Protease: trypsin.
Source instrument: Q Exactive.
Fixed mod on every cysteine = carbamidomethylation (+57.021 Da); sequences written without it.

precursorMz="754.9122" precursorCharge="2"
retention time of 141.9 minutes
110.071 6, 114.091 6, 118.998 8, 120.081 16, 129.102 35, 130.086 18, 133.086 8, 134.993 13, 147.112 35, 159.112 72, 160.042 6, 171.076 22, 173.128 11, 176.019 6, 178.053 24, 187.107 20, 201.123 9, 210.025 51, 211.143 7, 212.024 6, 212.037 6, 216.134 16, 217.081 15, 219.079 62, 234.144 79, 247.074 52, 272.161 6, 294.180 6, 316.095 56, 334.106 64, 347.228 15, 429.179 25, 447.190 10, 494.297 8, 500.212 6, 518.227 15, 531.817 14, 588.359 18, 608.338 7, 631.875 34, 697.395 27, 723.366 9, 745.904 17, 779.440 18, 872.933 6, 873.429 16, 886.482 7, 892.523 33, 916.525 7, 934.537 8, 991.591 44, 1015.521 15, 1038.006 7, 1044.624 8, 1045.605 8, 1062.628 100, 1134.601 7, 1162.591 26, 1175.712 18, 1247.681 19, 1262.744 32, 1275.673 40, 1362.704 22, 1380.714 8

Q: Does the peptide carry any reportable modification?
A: No, nothing to report.

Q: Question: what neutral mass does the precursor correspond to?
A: With 1.00728 as the proton mass, (m/z − 1.00728) × 2 = 1507.810 Da.

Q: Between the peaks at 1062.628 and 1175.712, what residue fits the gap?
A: The match is leucine or isoleucine (L/I): gap 113.084, residue mass 113.084.

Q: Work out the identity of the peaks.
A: 147.112 y1 +K | 234.144 y2 +S | 347.228 y3 +L | 494.297 y4 +F | 779.440 y6 +RE | 892.523 y7 +L | 991.591 y8 +V | 1062.628 y9 +A | 531.817 y9^2+ | 1175.712 y10 +I | 588.359 y10^2+ | 1262.744 y11 +S | 631.875 y11^2+ | 697.395 y12^2+ +M | 247.074 b2 +DM | 334.106 b3 +S | 447.190 b4 +I | 518.227 b5 +A | 886.482 b8 +VLR | 1015.521 b9 +E | 1162.591 b10 +F | 1275.673 b11 +L | 1362.704 b12 +S | 129.102 y1-H2O | 130.086 y1-NH3 | 216.134 y2-H2O | 1044.624 y9-H2O | 1045.605 y9-NH3 | 316.095 b3-H2O | 429.179 b4-H2O | 500.212 b5-H2O | 219.079 a2 | 1134.601 a10 | 1247.681 a11 | 745.904 p-H2O^2+ | 173.128 SI-CO internal | 201.123 SI internal | 272.161 SIA internal | 120.081 imm F

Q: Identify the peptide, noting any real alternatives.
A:
1. DMSIAVLREFLSK (high, 99%)

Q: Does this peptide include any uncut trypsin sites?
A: 1 skipped, after R8.

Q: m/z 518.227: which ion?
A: The identity of the m/z 518.227 peak is b5: the first 5 residues (DMSIA), charge 1+.

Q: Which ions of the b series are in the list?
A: b2, b3, b4, b5, b8, b9, b10, b11 and b12.